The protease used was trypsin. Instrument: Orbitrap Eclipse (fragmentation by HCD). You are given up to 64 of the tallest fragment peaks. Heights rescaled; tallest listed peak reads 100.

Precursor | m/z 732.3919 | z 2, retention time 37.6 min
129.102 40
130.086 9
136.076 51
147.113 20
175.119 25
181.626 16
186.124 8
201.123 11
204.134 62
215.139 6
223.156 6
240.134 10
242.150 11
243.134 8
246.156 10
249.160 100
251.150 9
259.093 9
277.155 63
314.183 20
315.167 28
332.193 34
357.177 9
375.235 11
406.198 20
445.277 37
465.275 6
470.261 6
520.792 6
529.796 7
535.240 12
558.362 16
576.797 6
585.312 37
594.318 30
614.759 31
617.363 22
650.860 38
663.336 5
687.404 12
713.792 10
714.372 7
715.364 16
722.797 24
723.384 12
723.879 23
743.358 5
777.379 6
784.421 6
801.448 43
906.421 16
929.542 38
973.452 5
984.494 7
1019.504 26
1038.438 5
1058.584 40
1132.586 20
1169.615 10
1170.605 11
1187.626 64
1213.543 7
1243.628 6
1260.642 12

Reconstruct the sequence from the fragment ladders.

The uncharged mass of the precursor at m/z 732.3919 (2+) is 1462.769 Da.

Stepping through the y ions from the C-terminus, beginning from water plus a proton (19.018):
y1 147.113: +128.095 = K
y2 204.134: +57.021 = G
y3 332.193: +128.059 = Q
y4 445.277: +113.084 = L/I
y5 558.362: +113.085 = L/I
y6 687.404: +129.042 = E
y7 801.448: +114.044 = N
y8 929.542: +128.094 = K
y9 1058.584: +129.042 = E
y10 1187.626: +129.042 = E
From the final y ion to the whole peptide (MH+): 276.15 = perhaps L/I + Y (order unknown)

The b ions, taken from the N-terminus, build up from a proton (1.007):
b2 277.155: +276.148 = perhaps L/I + Y (order unknown)
b3 406.198: +129.043 = E
b4 535.240: +129.042 = E
b5 663.336: +128.096 = K
b6 777.379: +114.043 = N
b7 906.421: +129.042 = E
b8 1019.504: +113.083 = L/I
b9 1132.586: +113.082 = L/I
b10 1260.642: +128.056 = Q
Step from the final b ion to the whole peptide (MH+ - H2O): 185.12 = perhaps G + K (order unknown)

That gives {276.148}EEKNELLQGK; these steps do not settle the rest. Each L may be isoleucine.

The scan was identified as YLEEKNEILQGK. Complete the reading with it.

Gap 276.148 -> YL (276.147)
Peptide mass: 1462.767 Da (calculated).

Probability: 99%
Assigned peaks: 249.160 [a2], 1187.626 [y10], 277.155 [b2], 204.134 [y2], 136.076 [imm(Y)], 801.448 [y7], 129.102 [y1-H2O], 1058.584 [y9], 929.542 [y8], 650.860 [y11^2], 585.312 [y10-H2O^2], 445.277 [y4], 332.193 [y3], 594.318 [y10^2], 315.167 [y3-NH3], 1019.504 [b8], 723.879 [precursor-NH3^2], 1132.586 [b9], 406.198 [b3], 314.183 [y3-H2O], 147.113 [y1], 906.421 [b7], 558.362 [y5], 1260.642 [b10], 535.240 [b4], 723.384 [precursor-H2O^2], 687.404 [y6], 242.150 [internal-LQ], 1170.605 [y10-NH3], 1169.615 [y10-H2O], 357.177 [internal-NEI], 259.093 [internal-EE], 130.086 [y1-NH3], 186.124 [y2-H2O], 243.134 [internal-LE], 529.796 [y9^2], 520.792 [y9-H2O^2], 465.275 [y8^2], 777.379 [b6], 215.139 [internal-LE-CO], 1243.628 [b10-NH3], 784.421 [y7-NH3], 470.261 [internal-NEIL], 663.336 [b5]